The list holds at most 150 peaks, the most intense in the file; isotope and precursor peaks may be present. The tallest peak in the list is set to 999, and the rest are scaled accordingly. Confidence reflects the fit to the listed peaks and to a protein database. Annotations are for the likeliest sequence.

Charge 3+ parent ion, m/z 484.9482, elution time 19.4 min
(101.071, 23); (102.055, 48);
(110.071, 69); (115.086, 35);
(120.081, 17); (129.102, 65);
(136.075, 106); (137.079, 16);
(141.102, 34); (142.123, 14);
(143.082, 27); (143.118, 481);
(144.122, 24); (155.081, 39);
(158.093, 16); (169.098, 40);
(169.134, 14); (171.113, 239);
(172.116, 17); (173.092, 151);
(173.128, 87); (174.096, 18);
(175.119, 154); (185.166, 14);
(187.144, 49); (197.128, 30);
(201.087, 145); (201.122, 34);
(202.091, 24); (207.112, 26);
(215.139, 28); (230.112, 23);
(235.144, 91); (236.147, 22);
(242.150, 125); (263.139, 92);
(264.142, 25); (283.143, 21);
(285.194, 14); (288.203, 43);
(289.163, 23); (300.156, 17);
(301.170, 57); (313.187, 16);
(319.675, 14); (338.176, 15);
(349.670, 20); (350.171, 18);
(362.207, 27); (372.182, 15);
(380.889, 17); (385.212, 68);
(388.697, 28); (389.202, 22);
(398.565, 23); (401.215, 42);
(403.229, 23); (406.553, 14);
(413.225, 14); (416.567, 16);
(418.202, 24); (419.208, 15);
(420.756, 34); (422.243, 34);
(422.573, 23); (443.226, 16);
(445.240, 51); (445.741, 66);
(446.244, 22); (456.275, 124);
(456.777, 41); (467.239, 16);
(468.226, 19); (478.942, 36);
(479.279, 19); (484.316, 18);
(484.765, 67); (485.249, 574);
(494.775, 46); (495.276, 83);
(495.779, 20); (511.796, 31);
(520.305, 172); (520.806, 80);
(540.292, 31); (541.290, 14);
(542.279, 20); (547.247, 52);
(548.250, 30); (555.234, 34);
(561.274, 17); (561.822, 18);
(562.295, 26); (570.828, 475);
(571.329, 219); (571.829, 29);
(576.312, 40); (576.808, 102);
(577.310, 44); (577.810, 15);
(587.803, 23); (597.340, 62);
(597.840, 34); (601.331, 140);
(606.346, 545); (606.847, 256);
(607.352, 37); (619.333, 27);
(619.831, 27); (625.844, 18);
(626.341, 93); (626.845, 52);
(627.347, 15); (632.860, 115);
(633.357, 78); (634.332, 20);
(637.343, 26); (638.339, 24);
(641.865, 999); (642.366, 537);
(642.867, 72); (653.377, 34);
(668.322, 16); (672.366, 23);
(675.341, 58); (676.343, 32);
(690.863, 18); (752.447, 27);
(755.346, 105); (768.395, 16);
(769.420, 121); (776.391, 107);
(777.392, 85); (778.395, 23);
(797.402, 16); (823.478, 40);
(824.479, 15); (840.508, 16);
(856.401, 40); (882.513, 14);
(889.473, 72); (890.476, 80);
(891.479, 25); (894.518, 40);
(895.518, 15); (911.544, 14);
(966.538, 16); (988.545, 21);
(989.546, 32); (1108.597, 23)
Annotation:
* 175.119 = y1 +R
* 401.215 = y3 +PE
* 840.508 = y7
* 420.756 = y7++
* 911.544 = y8 +A
* 456.275 = y8++
* 520.305 = y9++ +Q
* 570.828 = y10++ +T
* 606.346 = y11++ +A
* 641.865 = y12++ +A
* 171.113 = b2 +GL
* 242.150 = b3 +A
* 313.187 = b4 +A
* 158.093 = y1-NH3
* 540.292 = y4-NH3
* 653.377 = y5-NH3
* 752.447 = y6-NH3
* 823.478 = y7-NH3
* 894.518 = y8-NH3
* 511.796 = y9-NH3++
* 561.822 = y10-H2O++
* 597.340 = y11-H2O++
* 632.860 = y12-H2O++
* 143.118 = a2
* 285.194 = a4
* 478.942 = prec-H2O+++
* 115.086 = internal AA-CO
* 143.082 = internal AA
* 155.081 = internal AT-H2O
* 173.092 = internal AT
* 230.112 = internal TQ
* 101.071 = Imm-Q
* 102.055 = Imm-E
* 144.122 = a2 iso1
* 172.116 = b2 iso1
* 174.096 = internal AT iso1
* 456.777 = y8++ iso1
* 479.279 = prec-H2O+++ iso1
* 520.806 = y9++ iso1
* 541.290 = y4-NH3 iso1
* 571.329 = y10++ iso1
* 571.829 = y10++ iso2
* 597.840 = y11-H2O++ iso1
* 606.847 = y11++ iso1
* 607.352 = y11++ iso2
* 633.357 = y12-H2O++ iso1
* 642.366 = y12++ iso1
* 642.867 = y12++ iso2
* 824.479 = y7-NH3 iso1
* 895.518 = y8-NH3 iso1
Call: GLAATQAAVLRPER
Conf.: very strong, 99%
Modified residues: none | Precursor mass error: +1.3 ppm | Intensity explained: 57% | Backbone bonds with an ion: 8 of 13 | Protein: Pyruvate kinase (Amuc_0431, B2UNF7) | Residues the ladder does not order: G1-L2, A8-R11, P12-E13
Looks chimeric with: AEVYVLTKEEGGR/3 at m/z 484.26, with b2 201.087, y3 289.163, b3 300.156, y4 418.202, y5 547.247, y6 675.341, y7 776.391, y8 889.473, y9 988.545

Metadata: The sample comes from Akkermansia muciniphila ATCC BAA-835. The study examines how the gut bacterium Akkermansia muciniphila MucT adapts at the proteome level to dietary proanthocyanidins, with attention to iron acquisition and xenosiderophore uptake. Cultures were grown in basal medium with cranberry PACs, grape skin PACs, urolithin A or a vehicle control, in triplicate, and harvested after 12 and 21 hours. Experimental condition: strain: MucT (ATCC BAA-835); material: cells; medium: basal medium; treatment: vehicle control; time: 12 h. The peptides come from proteins digested with trypsin. Spectra were acquired by HCD fragmentation; the instrument was Orbitrap Exploris 480.